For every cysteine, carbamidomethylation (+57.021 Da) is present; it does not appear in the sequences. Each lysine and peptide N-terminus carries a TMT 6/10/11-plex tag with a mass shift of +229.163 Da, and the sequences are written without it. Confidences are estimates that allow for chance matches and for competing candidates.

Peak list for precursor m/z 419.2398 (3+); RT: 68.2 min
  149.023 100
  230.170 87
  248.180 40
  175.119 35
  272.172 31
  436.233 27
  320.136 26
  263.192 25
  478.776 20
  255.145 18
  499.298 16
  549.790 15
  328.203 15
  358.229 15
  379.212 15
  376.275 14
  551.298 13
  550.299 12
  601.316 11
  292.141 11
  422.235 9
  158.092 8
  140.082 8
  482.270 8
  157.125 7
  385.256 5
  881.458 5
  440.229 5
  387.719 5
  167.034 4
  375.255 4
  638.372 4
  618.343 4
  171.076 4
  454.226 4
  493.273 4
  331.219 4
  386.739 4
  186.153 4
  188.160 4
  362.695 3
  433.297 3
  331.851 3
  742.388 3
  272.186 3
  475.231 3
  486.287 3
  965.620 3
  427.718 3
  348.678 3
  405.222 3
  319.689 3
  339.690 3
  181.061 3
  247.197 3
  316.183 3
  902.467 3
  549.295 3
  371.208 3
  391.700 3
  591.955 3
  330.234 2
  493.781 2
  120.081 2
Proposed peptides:
1) QQDRNIPR	very high, 99%
Mods: only the fixed ones | Precursor mass error: -1.6 ppm | Share of listed intensity explained: 43% | Cleavages seen: 7 of 7 | Protein: DnaJ homolog subfamily B member 11 (DNAJB11, Q9UBS4)
Peak identities: 158.09 -> y1-17, 175.12 -> y1, 230.17 -> tag ion, 255.15 -> y2-17, 272.17 -> y2, 319.69 -> y5-17^2, 328.20 -> y5^2, 330.23 -> a1, 358.23 -> b1, 379.21 -> b4^2, 385.26 -> y3, 427.72 -> b5-17^2, 436.23 -> b5^2, 482.27 -> y4-17, 486.29 -> b2, 499.30 -> y4, 601.32 -> b3, 638.37 -> y5-17, 881.46 -> y7-17

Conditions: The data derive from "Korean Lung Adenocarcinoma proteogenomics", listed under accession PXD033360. Sampled organism(s): Homo sapiens. Proteogenomic study of lung adenocarcinoma in never-smokers lacking EGFR and ALK alterations, integrating genome, transcriptome and TMT-based proteome and phosphoproteome of tumors and adjacent normal tissue. Tumors were classified into proliferation, immune, angiogenesis and metabolism subgroups with distinct outcomes. Each run is one high-pH fraction of a TMT 10-plex set mixing several patients' samples. Sample details: material: lung tissue; clinical group: never-smoker lung adenocarcinoma without EGFR or ALK alteration; extract: tryptic peptides, high-pH reversed-phase fraction, global proteome; fraction: 15. Proteins were digested with trypsin. Spectra were acquired by HCD fragmentation; the instrument was Q Exactive.